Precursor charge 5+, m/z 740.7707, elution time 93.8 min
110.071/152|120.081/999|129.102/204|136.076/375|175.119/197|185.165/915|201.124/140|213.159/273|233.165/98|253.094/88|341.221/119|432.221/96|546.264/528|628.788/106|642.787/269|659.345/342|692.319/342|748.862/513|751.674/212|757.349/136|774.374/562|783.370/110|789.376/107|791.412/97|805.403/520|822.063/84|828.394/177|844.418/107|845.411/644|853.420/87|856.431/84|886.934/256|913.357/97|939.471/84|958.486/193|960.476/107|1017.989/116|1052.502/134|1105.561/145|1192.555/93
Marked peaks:
175.12	y1+
432.22	y3+
546.26	y4+
659.35	y5+
774.37	y6+
845.41	y7+
958.49	y8+
1105.56	y9+
213.16	b2+
341.22	b3+
805.40	b13++
757.35	y6-NH3+
828.39	y7-NH3+
185.17	a2+
201.12	SI internal
253.09	HD internal
110.07	imm H
120.08	imm F
136.08	imm Y
Likeliest peptide: LVQAEYWHDPIKEDVYRN[+0.9840]HSIFLADINQER (uncertain, 55%); alternatively LVQAEYWHDPIKEDVYRNHSIFLADINQER as its M+1 isotope (outside chance, 15%)
The 1 Da shift has two readings: isotope or deamidation.
Measured neutral mass: 3698.817 Da

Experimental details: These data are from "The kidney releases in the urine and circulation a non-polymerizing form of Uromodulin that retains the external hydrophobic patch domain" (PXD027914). Origin (species): Homo sapiens. Sample conditions: material: urine; method: Orbitrap Exploris 480, FAIMS 3 compensation voltages, 180 min gradient. Proteins were digested with trypsin. Acquired with HCD fragmentation.